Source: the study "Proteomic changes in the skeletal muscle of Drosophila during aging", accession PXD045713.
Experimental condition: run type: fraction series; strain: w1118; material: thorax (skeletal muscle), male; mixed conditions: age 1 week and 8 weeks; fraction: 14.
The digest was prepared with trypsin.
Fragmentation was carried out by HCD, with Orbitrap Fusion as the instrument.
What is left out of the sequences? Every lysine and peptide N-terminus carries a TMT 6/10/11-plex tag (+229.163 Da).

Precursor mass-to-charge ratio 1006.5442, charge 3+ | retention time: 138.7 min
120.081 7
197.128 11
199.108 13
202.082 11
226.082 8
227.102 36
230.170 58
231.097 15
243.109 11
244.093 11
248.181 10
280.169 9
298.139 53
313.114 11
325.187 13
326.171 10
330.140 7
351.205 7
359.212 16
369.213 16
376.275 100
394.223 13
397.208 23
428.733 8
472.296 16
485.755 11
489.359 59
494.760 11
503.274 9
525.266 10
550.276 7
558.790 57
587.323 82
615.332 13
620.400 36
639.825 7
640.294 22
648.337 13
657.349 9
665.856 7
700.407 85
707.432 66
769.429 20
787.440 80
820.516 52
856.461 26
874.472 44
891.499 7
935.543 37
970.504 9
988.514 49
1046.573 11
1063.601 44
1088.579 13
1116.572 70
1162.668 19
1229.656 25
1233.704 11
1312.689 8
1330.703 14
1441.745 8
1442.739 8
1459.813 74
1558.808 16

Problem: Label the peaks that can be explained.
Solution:
376.275,y1
489.359,y2
620.400,y3
707.432,y4
820.516,y5
935.543,y6
1063.601,y7
1162.668,y8
1233.704,y9
1459.813,y11
359.212,b1
472.296,b2
587.323,b3
700.407,b4
787.440,b5
874.472,b6
988.514,b7
1116.572,b8
1229.656,b9
1330.703,b10
1558.808,b12
1046.573,y7-NH3
769.429,b5-H2O
856.461,b6-H2O
970.504,b7-H2O
1312.689,b10-H2O
1441.745,b11-H2O
1088.579,a8
197.128,VP internal
199.108,PE-CO internal
202.082,SN internal
227.102,PE internal
231.097,TE internal
243.109,NQ internal
244.093,QD internal
298.139,PEA internal
326.171,EVP internal
330.140,SNQ internal
397.208,VPEA internal
525.266,PEAVQ internal
640.294,PEAVQD internal
230.170,whole tag
1442.739,b11-H2O+i

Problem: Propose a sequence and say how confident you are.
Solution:
1. ELDLSSNQLTEVPEAVQDLSMLK - 99%

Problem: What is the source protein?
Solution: 18w protein (18w, Q24591), residues 433 to 455; it is shared, with other genes numbering 1.